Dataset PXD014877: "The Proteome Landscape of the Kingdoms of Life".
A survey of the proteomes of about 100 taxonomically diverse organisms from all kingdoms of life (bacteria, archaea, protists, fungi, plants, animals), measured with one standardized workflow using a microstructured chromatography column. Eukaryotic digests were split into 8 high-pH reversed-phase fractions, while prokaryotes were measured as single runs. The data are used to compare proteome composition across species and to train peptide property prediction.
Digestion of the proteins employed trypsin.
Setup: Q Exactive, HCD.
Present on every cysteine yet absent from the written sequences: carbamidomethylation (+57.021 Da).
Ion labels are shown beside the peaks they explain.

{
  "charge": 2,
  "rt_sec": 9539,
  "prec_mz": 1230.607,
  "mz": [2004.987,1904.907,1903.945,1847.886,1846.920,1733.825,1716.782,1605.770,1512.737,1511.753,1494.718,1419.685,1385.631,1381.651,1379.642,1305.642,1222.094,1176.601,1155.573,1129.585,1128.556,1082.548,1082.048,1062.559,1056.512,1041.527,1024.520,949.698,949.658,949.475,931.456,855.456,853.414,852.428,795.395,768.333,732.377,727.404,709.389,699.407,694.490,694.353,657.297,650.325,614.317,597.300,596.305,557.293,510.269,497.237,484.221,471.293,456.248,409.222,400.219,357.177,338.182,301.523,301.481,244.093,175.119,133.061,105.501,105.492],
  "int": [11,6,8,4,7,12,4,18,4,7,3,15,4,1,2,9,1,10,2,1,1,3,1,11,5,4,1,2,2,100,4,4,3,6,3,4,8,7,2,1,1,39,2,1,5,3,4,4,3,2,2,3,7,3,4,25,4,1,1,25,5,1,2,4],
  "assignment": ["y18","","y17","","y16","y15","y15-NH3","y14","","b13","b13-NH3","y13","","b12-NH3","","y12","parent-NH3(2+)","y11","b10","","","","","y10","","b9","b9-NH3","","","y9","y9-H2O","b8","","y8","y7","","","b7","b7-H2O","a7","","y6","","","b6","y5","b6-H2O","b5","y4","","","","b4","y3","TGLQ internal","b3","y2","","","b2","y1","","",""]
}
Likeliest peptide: DQLVTGLQWNENLPGTPSTAYR, 99%
Mods: none
Bonds covered: 20 of 21
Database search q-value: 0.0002
Protein: Prolactin regulatory element binding (PREB, A0A8V0XWC7)
Location: 219-240
Measured neutral mass: 2459.199 Da
Residues the ladder does not order: D1-Q2